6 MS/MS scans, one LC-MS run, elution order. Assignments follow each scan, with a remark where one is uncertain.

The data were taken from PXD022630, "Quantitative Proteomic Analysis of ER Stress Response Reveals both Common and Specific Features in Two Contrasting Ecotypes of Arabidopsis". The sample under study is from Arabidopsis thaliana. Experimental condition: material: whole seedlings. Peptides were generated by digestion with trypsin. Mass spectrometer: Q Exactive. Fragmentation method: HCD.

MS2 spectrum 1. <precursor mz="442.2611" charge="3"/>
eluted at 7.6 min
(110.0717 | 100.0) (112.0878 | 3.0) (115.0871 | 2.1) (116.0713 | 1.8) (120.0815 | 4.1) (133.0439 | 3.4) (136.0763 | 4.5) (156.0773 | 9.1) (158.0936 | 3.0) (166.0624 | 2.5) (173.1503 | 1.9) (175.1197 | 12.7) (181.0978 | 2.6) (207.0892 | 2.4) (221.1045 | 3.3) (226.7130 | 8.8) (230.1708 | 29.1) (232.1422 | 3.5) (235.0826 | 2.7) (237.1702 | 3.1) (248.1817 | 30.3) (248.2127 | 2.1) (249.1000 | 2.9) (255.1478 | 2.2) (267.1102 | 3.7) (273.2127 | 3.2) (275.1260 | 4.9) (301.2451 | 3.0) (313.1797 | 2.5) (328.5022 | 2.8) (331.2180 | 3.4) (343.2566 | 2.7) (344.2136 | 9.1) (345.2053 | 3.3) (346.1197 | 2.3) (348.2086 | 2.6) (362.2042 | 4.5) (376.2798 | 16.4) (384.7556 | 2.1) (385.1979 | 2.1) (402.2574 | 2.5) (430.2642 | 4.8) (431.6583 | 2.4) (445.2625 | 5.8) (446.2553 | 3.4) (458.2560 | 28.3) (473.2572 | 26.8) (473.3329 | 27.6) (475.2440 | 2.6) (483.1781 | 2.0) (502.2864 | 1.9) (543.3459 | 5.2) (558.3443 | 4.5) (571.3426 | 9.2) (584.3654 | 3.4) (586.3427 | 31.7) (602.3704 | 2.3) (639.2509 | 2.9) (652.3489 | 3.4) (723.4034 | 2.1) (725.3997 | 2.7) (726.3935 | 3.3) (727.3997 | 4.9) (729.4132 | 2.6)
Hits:
1. [TMT6plex]-NEIHEPK[TMT6plex], 0.85
Molecular formula: C53[13C]8H99N13[15N]2O17 | Monoisotopic mass: 1323.7552 Da | Error: +4.7 ppm | Matched intensity: 56% | Bonds covered: 6 of 6
Annotated peaks: 110.0717 is immonium H; 586.3427 is b3; 230.1708 is tag ion; 473.3329 is y2; 473.2572 is b2; 376.2798 is y1; 344.2136 is b1; 445.2625 is a2; 362.2042 is b4^2+; 558.3443 is a3; 267.1102 is internal HE; 584.3654 is y3-H2O; 237.1702 is y2^2+; 249.1000 is internal HE-H2O; 475.2440 is b6^2+; 602.3704 is y3; 723.4034 is b4

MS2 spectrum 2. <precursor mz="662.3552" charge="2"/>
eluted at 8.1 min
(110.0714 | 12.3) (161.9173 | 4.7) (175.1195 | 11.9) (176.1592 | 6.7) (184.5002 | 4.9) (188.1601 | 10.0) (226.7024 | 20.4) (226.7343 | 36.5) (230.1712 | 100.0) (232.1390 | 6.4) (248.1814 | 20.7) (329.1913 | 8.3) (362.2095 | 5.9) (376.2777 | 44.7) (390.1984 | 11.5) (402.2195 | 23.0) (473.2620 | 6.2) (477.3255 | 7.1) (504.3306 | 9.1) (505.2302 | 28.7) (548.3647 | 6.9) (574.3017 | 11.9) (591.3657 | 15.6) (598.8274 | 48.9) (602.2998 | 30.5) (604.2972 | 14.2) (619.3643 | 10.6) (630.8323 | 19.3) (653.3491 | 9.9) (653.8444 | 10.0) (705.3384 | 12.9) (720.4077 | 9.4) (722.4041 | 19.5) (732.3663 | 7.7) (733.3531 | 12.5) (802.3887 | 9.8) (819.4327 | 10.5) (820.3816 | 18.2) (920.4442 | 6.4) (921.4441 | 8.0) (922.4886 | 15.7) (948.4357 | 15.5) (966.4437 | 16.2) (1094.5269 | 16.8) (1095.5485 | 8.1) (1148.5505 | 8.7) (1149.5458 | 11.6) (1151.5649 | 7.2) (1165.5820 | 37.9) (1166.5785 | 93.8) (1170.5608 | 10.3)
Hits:
1. [TMT6plex]-GDAEMSQK[TMT6plex], 0.90
Molecular formula: C49[13C]8H96N12[15N]2O19S | Monoisotopic mass: 1322.6906 Da | Error: +4.0 ppm | Matched intensity: 40% | Bonds covered: 6 of 7
Annotated peaks: 230.1712 is tag ion; 376.2777 is y1; 602.2998 is b4; 402.2195 is b2; 722.4041 is y4; 820.3816 is b6; 922.4886 is y6; 591.3657 is y3; 948.4357 is b7; 705.3384 is a5; 733.3531 is b5; 574.3017 is a4; 653.8444 is p-NH3^2+; 653.3491 is p-H2O^2+; 504.3306 is y2; 920.4442 is a7; 473.2620 is b3

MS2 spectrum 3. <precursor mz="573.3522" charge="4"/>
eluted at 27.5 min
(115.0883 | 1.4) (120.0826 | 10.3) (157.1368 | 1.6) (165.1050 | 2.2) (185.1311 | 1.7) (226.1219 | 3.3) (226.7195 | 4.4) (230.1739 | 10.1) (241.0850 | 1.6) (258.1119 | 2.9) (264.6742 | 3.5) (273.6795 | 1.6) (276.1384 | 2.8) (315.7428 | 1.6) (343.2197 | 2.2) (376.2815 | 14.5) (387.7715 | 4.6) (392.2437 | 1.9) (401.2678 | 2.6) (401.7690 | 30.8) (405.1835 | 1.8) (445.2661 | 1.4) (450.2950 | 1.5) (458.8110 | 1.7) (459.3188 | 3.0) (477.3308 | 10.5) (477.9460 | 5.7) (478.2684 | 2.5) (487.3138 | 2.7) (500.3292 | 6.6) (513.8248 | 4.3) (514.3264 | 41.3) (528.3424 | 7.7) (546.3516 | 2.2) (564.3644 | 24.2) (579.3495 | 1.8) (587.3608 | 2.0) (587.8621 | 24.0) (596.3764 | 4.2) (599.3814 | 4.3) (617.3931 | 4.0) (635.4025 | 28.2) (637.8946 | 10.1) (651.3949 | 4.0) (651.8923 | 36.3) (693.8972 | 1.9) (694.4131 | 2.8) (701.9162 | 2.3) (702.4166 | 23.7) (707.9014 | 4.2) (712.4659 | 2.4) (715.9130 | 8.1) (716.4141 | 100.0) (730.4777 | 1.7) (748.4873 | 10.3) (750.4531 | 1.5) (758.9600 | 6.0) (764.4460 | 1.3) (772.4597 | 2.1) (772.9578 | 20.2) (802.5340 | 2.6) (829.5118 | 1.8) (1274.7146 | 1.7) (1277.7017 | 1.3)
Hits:
1. [TMT6plex]-RVDFRLEELETLIAK[TMT6plex], 0.70
2. [TMT6plex]-AHGPIPETGSVVIARVTK[TMT6plex], 0.05
Annotated peaks (first sequence): 564.3644 is y8-H2O^2+; 376.2815 is y1; 120.0826 is immonium F; 637.8946 is y9^2+; 230.1739 is tag ion; 500.3292 is y7-NH3^2+; 387.7715 is y5^2+; 694.4131 is b9^2+; 772.4597 is y11^2+; 1274.7146 is b8

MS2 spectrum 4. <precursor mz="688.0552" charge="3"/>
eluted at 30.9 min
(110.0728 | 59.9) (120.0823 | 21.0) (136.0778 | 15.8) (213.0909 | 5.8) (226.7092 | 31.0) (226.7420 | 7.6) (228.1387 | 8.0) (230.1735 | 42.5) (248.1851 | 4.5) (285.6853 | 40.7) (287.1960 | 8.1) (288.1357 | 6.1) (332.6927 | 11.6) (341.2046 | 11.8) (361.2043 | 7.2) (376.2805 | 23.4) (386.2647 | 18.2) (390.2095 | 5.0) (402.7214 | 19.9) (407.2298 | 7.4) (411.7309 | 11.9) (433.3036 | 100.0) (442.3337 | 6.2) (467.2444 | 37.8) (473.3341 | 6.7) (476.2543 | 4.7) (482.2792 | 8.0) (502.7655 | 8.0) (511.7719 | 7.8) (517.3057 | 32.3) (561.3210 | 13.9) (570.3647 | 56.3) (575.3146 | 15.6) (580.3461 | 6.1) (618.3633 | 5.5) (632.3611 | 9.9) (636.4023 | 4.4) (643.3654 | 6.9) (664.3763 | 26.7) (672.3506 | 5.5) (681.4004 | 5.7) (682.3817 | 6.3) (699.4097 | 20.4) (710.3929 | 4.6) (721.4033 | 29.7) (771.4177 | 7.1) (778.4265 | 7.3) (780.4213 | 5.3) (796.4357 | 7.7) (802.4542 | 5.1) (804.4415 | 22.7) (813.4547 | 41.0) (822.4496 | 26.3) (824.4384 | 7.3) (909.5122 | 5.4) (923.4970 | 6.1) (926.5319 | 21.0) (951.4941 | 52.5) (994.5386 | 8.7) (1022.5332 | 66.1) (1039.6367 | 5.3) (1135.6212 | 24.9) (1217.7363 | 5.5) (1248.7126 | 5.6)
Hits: no peptide assigned
A peptide near this m/z would explain some peaks: [TMT6plex]-GVMFGTEALLNEHGK[TMT6plex] (3+, m/z 687.72): 376.2805 is y1; 386.2647 is b2; 433.3036 is y2; 517.3057 is b3; 570.3647 is y3; 664.3763 is b4; 822.4496 is b6; 926.5319 is y6; 951.4941 is b7

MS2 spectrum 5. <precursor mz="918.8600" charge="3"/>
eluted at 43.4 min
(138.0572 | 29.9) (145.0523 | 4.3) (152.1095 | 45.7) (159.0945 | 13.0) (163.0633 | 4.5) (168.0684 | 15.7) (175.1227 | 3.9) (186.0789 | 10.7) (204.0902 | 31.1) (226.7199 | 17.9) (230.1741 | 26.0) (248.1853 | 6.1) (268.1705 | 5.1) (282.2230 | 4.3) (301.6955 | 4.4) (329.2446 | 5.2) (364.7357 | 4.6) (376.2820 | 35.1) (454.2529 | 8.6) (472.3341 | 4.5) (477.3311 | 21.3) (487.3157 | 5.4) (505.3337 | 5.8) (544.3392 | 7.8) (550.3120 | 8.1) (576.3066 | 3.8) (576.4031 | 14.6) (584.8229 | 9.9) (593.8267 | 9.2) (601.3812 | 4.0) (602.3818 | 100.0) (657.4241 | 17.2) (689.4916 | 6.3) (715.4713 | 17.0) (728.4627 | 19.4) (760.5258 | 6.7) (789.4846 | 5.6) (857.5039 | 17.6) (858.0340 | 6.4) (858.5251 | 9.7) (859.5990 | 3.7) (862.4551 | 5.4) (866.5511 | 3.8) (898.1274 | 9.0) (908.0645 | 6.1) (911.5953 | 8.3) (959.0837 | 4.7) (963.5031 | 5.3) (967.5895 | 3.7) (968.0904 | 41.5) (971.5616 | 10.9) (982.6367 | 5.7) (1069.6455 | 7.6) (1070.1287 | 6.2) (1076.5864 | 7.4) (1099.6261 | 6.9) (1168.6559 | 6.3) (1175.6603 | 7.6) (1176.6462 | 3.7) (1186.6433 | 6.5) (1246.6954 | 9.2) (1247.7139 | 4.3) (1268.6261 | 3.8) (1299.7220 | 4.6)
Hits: none found

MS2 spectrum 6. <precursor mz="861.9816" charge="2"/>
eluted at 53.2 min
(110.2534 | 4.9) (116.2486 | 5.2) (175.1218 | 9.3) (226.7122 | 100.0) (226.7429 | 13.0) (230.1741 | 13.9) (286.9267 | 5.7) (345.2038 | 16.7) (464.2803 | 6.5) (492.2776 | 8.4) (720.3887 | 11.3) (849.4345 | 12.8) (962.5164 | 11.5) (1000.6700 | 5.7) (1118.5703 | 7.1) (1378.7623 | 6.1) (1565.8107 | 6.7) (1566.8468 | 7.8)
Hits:
1. [TMT6plex]-DFLDELQMTLIR, 0.99
Molecular formula: C74[13C]4H128N17[15N]O23S | Monoisotopic mass: 1721.9225 Da | Error: +15.2 ppm | Matched intensity: 38% | Bonds covered: 6 of 11
Annotated peaks: 345.2038 is b1; 230.1741 is tag ion; 849.4345 is b5; 962.5164 is b6; 720.3887 is b4; 175.1218 is y1; 492.2776 is b2; 464.2803 is a2; 1378.7623 is y11